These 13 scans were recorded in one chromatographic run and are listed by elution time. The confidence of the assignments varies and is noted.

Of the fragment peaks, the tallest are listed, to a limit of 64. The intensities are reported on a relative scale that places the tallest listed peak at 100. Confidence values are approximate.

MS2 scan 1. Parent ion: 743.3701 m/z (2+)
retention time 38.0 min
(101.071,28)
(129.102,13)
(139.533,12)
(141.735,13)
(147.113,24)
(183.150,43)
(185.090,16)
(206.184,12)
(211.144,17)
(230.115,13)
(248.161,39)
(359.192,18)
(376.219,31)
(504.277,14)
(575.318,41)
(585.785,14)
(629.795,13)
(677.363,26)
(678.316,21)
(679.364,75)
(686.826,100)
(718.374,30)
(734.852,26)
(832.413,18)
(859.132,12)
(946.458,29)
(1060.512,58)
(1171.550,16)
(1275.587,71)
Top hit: LPSQNNNE[+14.0157]AQQTK (90%)
Fragment annotation:
101.071  imm. Q
129.102  y1-H2O
147.113  y1
183.150  a2
185.090  int. PS
211.144  b2
230.115  int. QT
248.161  y2
359.192  y3-NH3
376.219  y3
504.277  y4
575.318  y5
678.316  y12-NH3++
686.826  y12++
718.374  y6
734.852  precursor-NH3++
832.413  y7
946.458  y8
1275.587  y11

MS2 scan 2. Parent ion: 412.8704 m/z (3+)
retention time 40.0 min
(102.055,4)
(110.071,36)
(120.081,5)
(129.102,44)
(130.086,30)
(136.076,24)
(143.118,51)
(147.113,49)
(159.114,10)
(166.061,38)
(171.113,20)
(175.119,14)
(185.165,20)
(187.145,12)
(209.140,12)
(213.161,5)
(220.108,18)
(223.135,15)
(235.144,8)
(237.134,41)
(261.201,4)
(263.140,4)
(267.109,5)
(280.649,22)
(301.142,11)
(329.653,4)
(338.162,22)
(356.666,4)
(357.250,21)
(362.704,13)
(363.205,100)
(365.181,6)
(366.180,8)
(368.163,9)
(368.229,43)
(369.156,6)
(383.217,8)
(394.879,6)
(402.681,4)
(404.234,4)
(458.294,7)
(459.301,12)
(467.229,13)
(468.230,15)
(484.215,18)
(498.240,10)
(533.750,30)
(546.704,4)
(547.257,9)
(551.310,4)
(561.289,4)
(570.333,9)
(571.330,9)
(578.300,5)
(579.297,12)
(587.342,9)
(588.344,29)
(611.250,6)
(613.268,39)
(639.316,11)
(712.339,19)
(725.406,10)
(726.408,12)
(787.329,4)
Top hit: AVVYEN[+0.9840]DNRR (98%)
Fragment annotation:
102.055  imm. E
136.076  imm. Y
143.118  a2
171.113  b2
175.119  y1
223.135  y3++
280.649  y4++
338.162  y5++
402.681  y6++
484.215  y7++
533.750  y8++
787.329  y6-NH3

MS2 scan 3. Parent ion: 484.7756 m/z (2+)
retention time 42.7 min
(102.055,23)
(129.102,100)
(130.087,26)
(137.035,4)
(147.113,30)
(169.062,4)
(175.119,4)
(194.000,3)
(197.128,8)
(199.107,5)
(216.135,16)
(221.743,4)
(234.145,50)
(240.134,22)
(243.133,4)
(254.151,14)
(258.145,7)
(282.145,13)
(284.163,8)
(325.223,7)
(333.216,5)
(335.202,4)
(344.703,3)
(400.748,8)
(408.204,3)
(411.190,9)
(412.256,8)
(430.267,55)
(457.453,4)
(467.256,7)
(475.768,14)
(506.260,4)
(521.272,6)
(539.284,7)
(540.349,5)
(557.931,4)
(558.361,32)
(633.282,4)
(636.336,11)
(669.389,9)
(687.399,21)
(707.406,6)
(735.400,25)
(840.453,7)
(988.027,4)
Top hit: [-18.0106]-EGLEKPVSK (75%)
Fragment annotation:
102.055  imm. E
129.102  y1-H2O
130.087  y1-NH3
147.113  y1
169.062  b2
197.128  int. PV
216.135  y2-H2O
234.145  y2
240.134  int. EK-H2O
243.133  int. LE
254.151  a3
258.145  int. EK
282.145  b3
284.163  int. PVS
325.223  int. KPV
333.216  y3
335.202  y6-H2O++
400.748  y7++
411.190  b4
412.256  y4-H2O
430.267  y4
475.768  precursor-H2O++
521.272  b5-H2O
539.284  b5
540.349  y5-H2O
558.361  y5
636.336  b6
669.389  y6-H2O
687.399  y6
707.406  a7
735.400  b7

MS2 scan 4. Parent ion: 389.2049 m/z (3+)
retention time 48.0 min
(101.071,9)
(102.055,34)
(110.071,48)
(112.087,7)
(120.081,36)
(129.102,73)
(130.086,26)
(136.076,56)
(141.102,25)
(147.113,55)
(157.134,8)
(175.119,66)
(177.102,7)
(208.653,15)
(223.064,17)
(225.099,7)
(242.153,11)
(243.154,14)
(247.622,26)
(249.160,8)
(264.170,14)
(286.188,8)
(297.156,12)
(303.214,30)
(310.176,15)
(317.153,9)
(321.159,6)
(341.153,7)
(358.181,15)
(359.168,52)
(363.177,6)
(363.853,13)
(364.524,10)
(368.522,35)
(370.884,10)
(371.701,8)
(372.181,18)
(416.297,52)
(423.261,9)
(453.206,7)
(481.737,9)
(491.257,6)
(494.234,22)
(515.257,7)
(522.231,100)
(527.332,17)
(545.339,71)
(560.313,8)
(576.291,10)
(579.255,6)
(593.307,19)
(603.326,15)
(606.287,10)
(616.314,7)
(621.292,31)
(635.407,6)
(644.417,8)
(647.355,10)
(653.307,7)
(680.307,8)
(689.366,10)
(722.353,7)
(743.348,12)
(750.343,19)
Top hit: K[+57.0215]EGFSHLYK (30%); or [+57.0215]-KEGFSHLYK (25%); or KE[+57.0215]GFSHLYK (20%)
Localization is not certain.
Fragment annotation for the leading candidate:
102.055  imm. E
110.071  imm. H
120.081  imm. F
129.102  y1-H2O
130.086  y1-NH3
136.076  imm. Y
147.113  y1
297.156  b2-H2O
310.176  y2
363.177  b6-H2O++
372.181  b3
423.261  y3
481.737  y8-H2O++
560.313  y4
606.287  b5
647.355  y5
743.348  b6

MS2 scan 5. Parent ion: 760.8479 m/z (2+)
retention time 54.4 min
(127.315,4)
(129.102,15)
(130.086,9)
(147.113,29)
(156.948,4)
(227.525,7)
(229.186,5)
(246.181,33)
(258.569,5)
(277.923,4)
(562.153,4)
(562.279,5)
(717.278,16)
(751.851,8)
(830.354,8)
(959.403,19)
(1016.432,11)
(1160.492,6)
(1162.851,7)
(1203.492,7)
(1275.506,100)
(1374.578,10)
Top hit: [+27.9949]-GSSARDDIEGSGDVK (45%); or GSS[+27.9949]ARDDIEGSGDVK (10%); or GS[+27.9949]SARDDIEGSGDVK (10%)
Localization is not certain.
Fragment annotation for the leading candidate:
129.102  y1-H2O
130.086  y1-NH3
147.113  y1
246.181  y2
562.279  y6
717.278  b7
830.354  b8
959.403  b9
1016.432  b10
1160.492  b12
1275.506  b13
1374.578  b14

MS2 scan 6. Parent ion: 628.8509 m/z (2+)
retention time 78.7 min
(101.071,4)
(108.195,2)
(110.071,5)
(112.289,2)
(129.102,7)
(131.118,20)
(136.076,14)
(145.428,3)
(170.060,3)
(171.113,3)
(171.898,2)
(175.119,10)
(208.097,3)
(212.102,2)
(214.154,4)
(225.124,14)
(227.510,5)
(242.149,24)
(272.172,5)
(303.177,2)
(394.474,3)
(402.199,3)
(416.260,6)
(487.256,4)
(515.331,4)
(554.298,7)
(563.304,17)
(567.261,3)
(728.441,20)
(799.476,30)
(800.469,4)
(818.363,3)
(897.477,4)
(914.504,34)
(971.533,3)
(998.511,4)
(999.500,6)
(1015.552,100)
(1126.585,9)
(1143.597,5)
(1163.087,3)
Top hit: IQTN[+0.9840]AVNVLQR (98%)
Fragment annotation:
101.071  imm. Q
171.113  int. AV
175.119  y1
214.154  a2
225.124  b2-NH3
242.149  b2
303.177  y2
416.260  y3
515.331  y4
563.304  y10-H2O++
728.441  y6
799.476  y7
897.477  y8-NH3
914.504  y8
1015.552  y9
1126.585  y10-NH3

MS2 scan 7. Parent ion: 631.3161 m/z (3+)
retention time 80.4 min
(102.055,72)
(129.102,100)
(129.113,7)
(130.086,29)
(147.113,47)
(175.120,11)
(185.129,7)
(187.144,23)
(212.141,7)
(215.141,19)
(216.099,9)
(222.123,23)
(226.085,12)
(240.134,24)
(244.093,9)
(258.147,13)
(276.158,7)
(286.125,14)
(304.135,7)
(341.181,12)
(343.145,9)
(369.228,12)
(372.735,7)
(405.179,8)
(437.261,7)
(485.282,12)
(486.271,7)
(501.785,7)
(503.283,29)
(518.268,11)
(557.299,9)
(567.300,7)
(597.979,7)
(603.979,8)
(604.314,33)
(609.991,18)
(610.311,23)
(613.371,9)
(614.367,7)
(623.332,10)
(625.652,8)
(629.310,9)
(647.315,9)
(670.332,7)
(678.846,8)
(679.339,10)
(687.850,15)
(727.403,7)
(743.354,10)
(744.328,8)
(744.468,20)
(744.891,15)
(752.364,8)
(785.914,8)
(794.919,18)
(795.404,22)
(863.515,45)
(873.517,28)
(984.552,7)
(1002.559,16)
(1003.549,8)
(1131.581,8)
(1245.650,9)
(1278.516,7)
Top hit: [+27.9949]-M[+15.9949]KTLENEEEIKNLEK (85%)
Fragment annotation:
102.055  imm. E
129.102  y1-H2O
130.086  y1-NH3
147.113  y1
187.144  int. TL-CO
215.141  int. TL
216.099  int. EN-CO
226.085  int. EN-H2O
244.093  int. EN
258.147  y2-H2O
276.158  y2
286.125  b2-H2O
304.135  b2
372.735  y6++
405.179  b3
437.261  y7++
485.282  y4-H2O
486.271  y4-NH3
501.785  y8++
503.283  y4
518.268  b4
557.299  y9-H2O++
609.991  precursor-CH4SO+++
613.371  y5-H2O
614.367  y5-NH3
623.332  y10++
625.652  precursor-NH3+++
629.310  b5-H2O
647.315  b5
678.846  y11-H2O++
679.339  y11-NH3++
687.850  y11++
743.354  b12-H2O++
744.328  b6-NH3
744.468  y6
752.364  b12++
785.914  y13-H2O++
794.919  y13++
873.517  y7
984.552  y8-H2O
1002.559  y8
1131.581  y9
1245.650  y10

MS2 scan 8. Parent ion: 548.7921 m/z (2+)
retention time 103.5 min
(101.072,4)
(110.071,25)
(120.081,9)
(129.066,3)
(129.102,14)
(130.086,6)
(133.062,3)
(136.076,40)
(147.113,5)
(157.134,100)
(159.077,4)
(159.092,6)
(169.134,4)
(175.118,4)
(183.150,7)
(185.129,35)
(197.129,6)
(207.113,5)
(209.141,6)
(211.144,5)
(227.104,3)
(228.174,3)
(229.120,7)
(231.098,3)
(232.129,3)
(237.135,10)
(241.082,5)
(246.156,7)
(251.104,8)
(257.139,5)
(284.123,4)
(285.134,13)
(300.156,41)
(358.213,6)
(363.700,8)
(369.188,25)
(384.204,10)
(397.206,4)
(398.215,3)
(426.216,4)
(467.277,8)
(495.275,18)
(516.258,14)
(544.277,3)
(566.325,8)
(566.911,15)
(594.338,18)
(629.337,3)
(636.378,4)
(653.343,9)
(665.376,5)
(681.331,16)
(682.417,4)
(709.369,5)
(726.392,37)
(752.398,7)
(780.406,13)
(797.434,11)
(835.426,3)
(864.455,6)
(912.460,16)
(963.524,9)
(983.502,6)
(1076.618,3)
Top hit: AIDAPIFHVN (99%)
Fragment annotation:
110.071  imm. H
120.081  imm. F
133.062  y1
157.134  a2
183.150  int. PI-CO
185.129  b2
209.141  int. HV-CO
211.144  int. PI
229.120  int. ID
232.129  y2
237.135  int. HV
257.139  int. FH-CO
284.123  int. DAP
285.134  int. FH
300.156  b3
358.213  int. PIF
363.700  y6++
369.188  y3
384.204  int. FHV
397.206  int. IDAP
495.275  int. PIFH
516.258  y4
594.338  int. PIFHV
629.337  y5
709.369  y6-NH3
726.392  y6
780.406  y7-NH3
797.434  y7
912.460  y8

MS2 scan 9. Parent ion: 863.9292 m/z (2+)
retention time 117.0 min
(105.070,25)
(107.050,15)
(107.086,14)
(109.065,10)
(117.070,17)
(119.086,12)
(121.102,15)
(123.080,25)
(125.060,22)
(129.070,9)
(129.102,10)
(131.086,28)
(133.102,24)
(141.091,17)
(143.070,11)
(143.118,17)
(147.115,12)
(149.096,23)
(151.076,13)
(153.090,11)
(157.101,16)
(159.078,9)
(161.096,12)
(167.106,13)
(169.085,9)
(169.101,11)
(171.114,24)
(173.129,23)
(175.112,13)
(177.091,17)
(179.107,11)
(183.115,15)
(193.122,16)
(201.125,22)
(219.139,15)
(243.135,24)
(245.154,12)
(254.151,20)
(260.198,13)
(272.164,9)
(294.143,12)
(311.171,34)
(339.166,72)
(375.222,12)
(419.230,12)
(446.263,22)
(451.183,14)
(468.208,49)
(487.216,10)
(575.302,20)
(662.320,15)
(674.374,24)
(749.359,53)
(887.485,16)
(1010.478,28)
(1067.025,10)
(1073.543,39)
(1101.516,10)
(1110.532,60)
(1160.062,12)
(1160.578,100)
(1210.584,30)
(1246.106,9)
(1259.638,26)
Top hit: [-18.0106]-ENLEVSGENVVEADLK (75%)
Fragment annotation:
129.102  y1-H2O
147.115  y1
260.198  y2
311.171  a3
339.166  b3
375.222  y3
446.263  y4
451.183  b4-NH3
468.208  b4
575.302  y5
674.374  y6
887.485  y8
1073.543  y10
1160.578  y11
1259.638  y12

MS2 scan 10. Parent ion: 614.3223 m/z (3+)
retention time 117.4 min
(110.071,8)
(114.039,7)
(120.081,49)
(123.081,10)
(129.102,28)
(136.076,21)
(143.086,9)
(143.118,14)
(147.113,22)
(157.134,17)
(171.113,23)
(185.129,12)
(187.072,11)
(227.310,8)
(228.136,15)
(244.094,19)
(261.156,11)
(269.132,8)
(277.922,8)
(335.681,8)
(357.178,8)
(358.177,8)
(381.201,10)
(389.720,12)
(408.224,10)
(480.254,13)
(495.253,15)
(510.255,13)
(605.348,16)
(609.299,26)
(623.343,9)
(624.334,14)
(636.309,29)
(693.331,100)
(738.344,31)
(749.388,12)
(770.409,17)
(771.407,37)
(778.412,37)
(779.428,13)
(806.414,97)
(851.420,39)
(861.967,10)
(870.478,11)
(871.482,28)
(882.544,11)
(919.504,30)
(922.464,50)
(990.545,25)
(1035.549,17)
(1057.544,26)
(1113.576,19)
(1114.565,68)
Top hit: AH[+57.0215]EIQGIIALENSFNK (45%); or [+57.0215]-AHEIQGIIALENSFNK (15%); or AHE[+57.0215]IQGIIALENSFNK (10%)
Localization is not certain.
Fragment annotation for the leading candidate:
110.071  imm. H
120.081  imm. F
129.102  y1-H2O
143.118  int. GI-CO
147.113  y1
157.134  int. IA-CO
171.113  int. GI
185.129  int. IA
244.094  int. EN
261.156  y2
357.178  int. LEN
408.224  y3
495.253  y4
609.299  y5
636.309  b5
693.331  b6
738.344  y6
806.414  b7
851.420  y7
919.504  b8
922.464  y8
990.545  b9
1035.549  y9

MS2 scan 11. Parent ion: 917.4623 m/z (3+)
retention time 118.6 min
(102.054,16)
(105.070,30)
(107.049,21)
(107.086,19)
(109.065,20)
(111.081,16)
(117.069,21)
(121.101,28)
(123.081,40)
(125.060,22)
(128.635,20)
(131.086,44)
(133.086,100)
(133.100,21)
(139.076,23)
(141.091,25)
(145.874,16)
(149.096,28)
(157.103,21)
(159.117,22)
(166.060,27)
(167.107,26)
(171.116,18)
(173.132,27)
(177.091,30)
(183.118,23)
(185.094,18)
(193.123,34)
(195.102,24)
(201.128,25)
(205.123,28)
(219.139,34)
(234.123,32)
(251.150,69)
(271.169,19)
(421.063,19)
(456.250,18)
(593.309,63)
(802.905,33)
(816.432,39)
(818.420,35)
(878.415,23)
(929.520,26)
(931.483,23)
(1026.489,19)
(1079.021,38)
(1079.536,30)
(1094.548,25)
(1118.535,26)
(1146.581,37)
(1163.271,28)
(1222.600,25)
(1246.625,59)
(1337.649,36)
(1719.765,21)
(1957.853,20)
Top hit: LHNIDPQLTNDEITSELSQYYKK with an M+1 precursor (85%)
Fragment annotation:
102.054  imm. E
251.150  b2
456.250  y7-H2O++
593.309  b5
802.905  b14++
816.432  y6
818.420  b7
929.520  y7
931.483  b8
1079.021  y18++
1146.581  b10
1246.625  y10

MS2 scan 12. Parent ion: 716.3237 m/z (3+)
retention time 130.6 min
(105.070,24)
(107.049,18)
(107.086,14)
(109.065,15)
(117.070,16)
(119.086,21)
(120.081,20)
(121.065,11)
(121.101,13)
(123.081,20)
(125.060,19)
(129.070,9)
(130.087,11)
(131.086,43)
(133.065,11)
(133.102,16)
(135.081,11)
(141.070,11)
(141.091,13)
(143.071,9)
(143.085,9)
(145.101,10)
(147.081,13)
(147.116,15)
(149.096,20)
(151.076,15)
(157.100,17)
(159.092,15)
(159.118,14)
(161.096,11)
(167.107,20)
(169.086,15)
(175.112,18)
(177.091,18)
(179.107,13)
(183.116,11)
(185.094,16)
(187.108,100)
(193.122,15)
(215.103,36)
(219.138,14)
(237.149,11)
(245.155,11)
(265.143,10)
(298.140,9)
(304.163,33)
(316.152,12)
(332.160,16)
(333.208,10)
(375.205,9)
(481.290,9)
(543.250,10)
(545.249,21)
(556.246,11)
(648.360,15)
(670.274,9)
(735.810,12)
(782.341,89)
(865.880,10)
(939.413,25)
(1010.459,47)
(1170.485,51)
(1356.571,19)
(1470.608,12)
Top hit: DVTTFLNWC[+57.0215]AE[+14.0157]PE[+14.0157]HDER (85%)
Fragment annotation:
120.081  imm. F
159.092  imm. W
187.108  a2
215.103  b2
298.140  b3-H2O
304.163  y2
316.152  b3
375.205  int. FLN
556.246  y4
670.274  y10-NH3++
735.810  y11++
865.880  y13++
939.413  y7
1010.459  y8
1170.485  y9
1356.571  y10
1470.608  y11

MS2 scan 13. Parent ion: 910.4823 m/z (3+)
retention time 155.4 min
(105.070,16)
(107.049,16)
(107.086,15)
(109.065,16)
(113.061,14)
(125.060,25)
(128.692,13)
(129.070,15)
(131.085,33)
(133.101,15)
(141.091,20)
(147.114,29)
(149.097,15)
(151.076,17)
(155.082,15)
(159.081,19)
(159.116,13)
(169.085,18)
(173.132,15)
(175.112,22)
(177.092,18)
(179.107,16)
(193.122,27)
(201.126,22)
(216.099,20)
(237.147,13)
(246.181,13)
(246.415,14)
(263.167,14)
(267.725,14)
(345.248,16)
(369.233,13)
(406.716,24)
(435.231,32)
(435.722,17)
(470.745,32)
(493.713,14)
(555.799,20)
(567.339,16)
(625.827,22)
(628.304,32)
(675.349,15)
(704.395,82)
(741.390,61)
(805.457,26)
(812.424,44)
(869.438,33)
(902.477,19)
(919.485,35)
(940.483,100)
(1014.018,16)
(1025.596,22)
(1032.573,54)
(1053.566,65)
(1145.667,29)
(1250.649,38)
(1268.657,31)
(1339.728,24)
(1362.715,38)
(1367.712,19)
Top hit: [+27.9949]-TRNDLIAGAIGGTVGC[+57.0215]LLNTPFDVVK (80%)
Fragment annotation:
147.114  y1
173.132  y3++
216.099  int. NT
246.181  y2
345.248  y3
406.716  b7++
435.231  b8++
470.745  b9++
555.799  b11++
625.827  b13-H2O++
628.304  b5
675.349  b14-H2O++
704.395  y6
741.390  b6
805.457  y7
812.424  b7
869.438  b8
919.485  y8
940.483  b9
1032.573  y9
1053.566  b10
1145.667  y10
1250.649  b13-H2O
1268.657  b13
1339.728  a14
1362.715  y12
1367.712  b14

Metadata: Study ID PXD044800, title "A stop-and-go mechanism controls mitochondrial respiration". The sample is from Saccharomyces cerevisiae. The sample: material: mitochondria. The digestion used trypsin. The mass spectrometer used for acquisition was Orbitrap Exploris 480.